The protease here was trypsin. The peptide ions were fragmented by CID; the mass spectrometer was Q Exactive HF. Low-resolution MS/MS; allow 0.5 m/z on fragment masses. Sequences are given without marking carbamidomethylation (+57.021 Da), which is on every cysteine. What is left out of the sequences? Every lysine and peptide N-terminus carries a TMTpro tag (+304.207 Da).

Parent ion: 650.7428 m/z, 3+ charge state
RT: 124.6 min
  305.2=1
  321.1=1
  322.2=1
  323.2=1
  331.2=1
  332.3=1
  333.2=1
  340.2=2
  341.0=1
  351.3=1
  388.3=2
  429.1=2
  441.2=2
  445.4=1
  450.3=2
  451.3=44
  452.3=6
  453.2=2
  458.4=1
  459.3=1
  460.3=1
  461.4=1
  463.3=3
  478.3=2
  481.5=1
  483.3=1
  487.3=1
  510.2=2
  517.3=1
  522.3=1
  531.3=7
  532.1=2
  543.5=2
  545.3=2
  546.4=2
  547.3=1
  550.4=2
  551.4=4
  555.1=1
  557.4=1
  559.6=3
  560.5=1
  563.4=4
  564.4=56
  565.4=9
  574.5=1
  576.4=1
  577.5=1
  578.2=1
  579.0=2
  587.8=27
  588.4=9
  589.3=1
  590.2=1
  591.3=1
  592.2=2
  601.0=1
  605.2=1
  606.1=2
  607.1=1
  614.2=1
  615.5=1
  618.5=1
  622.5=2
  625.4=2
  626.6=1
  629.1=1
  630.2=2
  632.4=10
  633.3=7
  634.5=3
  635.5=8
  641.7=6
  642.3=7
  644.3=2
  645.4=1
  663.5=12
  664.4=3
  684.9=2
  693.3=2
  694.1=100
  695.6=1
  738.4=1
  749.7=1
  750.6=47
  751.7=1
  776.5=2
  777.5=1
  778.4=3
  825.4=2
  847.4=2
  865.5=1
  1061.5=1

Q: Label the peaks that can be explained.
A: y1 +K = 451.3; y2 +I = 564.4; y3 +V = 663.5; y4 +L = 776.5; b2 +SA = 463.3; b3 +S = 550.4; b5 +LD = 778.4; b8^2 +SPV = 531.3; b9^2 +L = 587.8; b11^2 +LV = 694.1; b12^2 +I = 750.6; y2-H2O = 546.4; y1 iso1 = 452.3; y2-H2O iso1 = 547.3; y2 iso1 = 565.4; y3 iso1 = 664.4; y4 iso1 = 777.5

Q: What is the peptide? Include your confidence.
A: SASLDSPVLLVIK (99%)

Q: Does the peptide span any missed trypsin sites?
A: It has none.